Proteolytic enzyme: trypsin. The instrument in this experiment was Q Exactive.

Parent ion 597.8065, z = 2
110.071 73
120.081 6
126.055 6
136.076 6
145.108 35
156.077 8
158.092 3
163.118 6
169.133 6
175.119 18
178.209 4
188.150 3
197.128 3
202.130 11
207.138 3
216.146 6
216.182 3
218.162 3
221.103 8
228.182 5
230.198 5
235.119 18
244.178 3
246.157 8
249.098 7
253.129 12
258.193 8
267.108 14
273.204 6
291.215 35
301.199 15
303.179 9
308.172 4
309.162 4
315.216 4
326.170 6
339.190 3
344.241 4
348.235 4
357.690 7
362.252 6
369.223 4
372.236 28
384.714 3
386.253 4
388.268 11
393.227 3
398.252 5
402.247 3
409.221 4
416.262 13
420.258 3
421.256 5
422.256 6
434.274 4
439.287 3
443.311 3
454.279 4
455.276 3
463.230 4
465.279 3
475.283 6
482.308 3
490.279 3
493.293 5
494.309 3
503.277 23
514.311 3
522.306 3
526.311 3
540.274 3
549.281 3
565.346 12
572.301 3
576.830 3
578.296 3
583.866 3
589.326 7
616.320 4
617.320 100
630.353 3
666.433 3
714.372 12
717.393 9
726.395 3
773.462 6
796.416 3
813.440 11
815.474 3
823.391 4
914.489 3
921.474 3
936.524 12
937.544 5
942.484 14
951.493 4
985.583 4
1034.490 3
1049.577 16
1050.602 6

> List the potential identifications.
(itraq4)-GVAMNPVEHP
Est. probability: 0.99

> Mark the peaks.
253.13: y2 +HP, 578.30: y5 +PVE, 202.13: b1 +(itraq4)-G, 301.20: b2 +V, 372.24: b3 +A, 503.28: b4 +M, 617.32: b5 +N, 714.37: b6 +P, 813.44: b7 +V, 942.48: b8 +E, 540.27: b9++ +H, 235.12: y2-H2O, 463.23: y4-H2O, 796.42: b7-NH3, 273.20: a2, 344.24: a3, 475.28: a4, 589.33: a5, 914.49: a8, 326.17: int PVE, 110.07: Imm-H, 145.11: whole tag